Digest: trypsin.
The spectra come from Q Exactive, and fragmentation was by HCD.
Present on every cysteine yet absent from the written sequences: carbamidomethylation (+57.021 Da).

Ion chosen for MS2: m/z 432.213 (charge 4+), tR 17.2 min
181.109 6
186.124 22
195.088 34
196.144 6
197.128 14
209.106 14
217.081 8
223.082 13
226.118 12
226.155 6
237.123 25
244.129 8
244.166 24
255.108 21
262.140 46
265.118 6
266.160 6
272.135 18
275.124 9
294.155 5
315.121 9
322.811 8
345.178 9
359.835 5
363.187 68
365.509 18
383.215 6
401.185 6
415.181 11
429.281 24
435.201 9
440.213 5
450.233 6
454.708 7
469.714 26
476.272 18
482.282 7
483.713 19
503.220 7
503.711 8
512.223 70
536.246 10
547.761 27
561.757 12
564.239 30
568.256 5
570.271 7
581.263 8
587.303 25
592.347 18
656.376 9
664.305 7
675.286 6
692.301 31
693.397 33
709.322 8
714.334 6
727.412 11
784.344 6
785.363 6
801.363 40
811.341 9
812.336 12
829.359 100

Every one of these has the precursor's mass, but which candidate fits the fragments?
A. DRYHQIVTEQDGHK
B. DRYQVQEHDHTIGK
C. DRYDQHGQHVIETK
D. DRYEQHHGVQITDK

D

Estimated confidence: 99%
Identified fragments: 262.140 is y2, 363.187 is y3, 476.272 is y4, 272.135 is b2, 435.201 is b3, 564.239 is b4, 692.301 is b5, 829.359 is b6, 415.181 is b6^2, 483.713 is b7^2, 322.811 is b7^3, 512.223 is b8^2, 561.757 is b9^2, 244.129 is y2-H2O, 345.178 is y3-H2O, 587.303 is y5-NH3, 294.155 is y5-NH3^2, 255.108 is b2-NH3, 811.341 is b6-H2O, 812.336 is b6-NH3, 503.220 is b8-H2O^2, 503.711 is b8-NH3^2, 536.246 is a4, 664.305 is a5, 801.363 is a6, 195.088 is internal HG, 217.081 is internal TD, 275.124 is internal HH